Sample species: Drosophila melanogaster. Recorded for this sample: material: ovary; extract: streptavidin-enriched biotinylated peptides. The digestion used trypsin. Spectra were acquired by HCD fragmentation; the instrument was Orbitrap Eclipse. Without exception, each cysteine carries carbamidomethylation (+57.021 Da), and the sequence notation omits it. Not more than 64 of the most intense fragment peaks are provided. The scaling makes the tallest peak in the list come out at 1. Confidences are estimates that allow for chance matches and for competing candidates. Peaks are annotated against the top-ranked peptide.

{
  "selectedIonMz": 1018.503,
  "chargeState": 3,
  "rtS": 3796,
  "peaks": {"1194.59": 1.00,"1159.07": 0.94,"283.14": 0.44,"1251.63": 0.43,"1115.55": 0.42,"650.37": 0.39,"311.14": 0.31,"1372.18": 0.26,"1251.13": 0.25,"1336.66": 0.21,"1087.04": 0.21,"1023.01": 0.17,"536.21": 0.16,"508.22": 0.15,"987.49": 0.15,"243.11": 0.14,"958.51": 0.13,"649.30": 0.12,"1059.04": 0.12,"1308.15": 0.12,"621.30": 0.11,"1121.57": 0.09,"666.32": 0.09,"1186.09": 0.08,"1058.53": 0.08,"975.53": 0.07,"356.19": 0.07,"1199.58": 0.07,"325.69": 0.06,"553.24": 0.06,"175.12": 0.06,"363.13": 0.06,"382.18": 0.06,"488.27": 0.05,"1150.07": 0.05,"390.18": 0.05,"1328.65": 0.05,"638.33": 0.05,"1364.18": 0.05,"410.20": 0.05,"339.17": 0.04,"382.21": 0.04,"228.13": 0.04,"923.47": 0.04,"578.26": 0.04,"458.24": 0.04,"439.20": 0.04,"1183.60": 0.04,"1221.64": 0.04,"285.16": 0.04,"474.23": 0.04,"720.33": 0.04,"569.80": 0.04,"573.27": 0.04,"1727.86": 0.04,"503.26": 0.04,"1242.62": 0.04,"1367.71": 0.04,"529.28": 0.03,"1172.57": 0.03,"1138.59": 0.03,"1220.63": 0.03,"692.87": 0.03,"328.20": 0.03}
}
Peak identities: 1194.59 -> y23^2+; 1159.07 -> y22^2+; 283.14 -> a2; 1251.63 -> y24^2+ isotope; 1115.55 -> y21^2+; 650.37 -> y5; 311.14 -> b2; 1372.18 -> y27^2+; 1251.13 -> y24^2+; 1336.66 -> y26^2+; 1087.04 -> y20^2+; 1023.01 -> y18^2+; 536.21 -> b5-NH3; 508.22 -> SLCF internal; 987.49 -> y17^2+; 243.11 -> AGN internal; 958.51 -> y8-NH3; 649.30 -> b6-NH3; 1059.04 -> y19^2+ isotope; 1308.15 -> y25^2+; 1121.57 -> y9-NH3; 666.32 -> b6; 1186.09 -> y23-NH3^2+; 1058.53 -> y19^2+; 975.53 -> y8; 356.19 -> AGNL internal; 325.69 -> y5^2+; 553.24 -> b5; 175.12 -> y1; 382.18 -> b3; 488.27 -> y8^2+; 1150.07 -> y22-H2O^2+; 390.18 -> FAGN internal; 638.33 -> a6; 410.20 -> FVY internal; 228.13 -> NL internal; 923.47 -> y15^2+; 439.20 -> b4; 1221.64 -> y10-NH3 isotope; 285.16 -> GNL internal; 720.33 -> b7-NH3; 569.80 -> y9^2+; 1727.86 -> y14-NH3; 1242.62 -> y24-NH3^2+; 1367.71 -> y11-NH3; 1138.59 -> y9; 1220.63 -> y10-NH3; 692.87 -> y11^2+
Shortlist:
1. YFAGNLASGGAAGATSLCFVYPLDFARTR | 0.99
Modified residues: only the fixed ones; Theoretical neutral mass: 3052.4865 Da; Intensity explained: 91%; Cleavages seen: 17 of 28; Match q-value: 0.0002; Protein: ADP,ATP carrier protein (sesB, Q26365); Protein positions: 127-155; Species: Drosophila melanogaster; Neutral mass: 3052.487 Da